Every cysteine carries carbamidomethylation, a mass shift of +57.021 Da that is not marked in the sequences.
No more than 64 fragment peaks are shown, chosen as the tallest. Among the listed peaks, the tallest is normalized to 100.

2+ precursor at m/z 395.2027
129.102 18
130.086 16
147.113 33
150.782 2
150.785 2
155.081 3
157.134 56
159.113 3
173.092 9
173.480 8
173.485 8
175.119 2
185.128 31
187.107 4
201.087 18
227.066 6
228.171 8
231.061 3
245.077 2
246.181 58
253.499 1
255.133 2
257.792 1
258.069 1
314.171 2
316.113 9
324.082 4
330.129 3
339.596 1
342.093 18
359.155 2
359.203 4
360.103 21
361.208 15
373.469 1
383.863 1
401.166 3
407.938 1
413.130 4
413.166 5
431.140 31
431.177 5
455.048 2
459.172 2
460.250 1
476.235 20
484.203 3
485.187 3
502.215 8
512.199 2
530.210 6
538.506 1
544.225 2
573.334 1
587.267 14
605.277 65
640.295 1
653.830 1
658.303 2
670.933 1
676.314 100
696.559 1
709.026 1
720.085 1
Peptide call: LAEDDVK, firm
Modifications: none
Molecular formula: C33H56N8O14
Calculated monoisotopic mass: 788.3916 Da
Precursor mass error: -1.0 ppm
Explained intensity: 84%
Cleavages seen: 6 of 6
Neutral mass: 788.391 Da
Residues the ladder does not order: none
Peak labels:
147.113: y1 +K
246.181: y2 +V
361.208: y3 +D
476.235: y4 +D
605.277: y5 +E
676.314: y6 +A
185.128: b2 +LA
314.171: b3 +E
544.225: b5 +DD
129.102: y1-H2O
130.086: y1-NH3
228.171: y2-H2O
587.267: y5-H2O
658.303: y6-H2O
157.134: a2
173.092: int AE-CO
201.087: int AE
227.066: int ED-H2O
231.061: int DD
245.077: int ED
316.113: int AED
330.129: int DDV
342.093: int EDD-H2O
360.103: int EDD
431.140: int AEDD
459.172: int EDDV

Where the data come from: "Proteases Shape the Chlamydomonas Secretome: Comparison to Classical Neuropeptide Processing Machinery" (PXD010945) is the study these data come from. Sample from Chlamydomonas reinhardtii. Soluble mating secretome separated by SDS-PAGE, gel slices in-gel digested with trypsin; nanoUPLC C18 reversed-phase, 3-35% acetonitrile gradient, Orbitrap Fusion DDA; Mascot search. Recorded for this sample: material: soluble secretome of mating gametes; extract: SDS-PAGE gel slice, tryptic digest. Peptides were produced with trypsin as the protease. Recorded with HCD fragmentation (instrument: Orbitrap Fusion).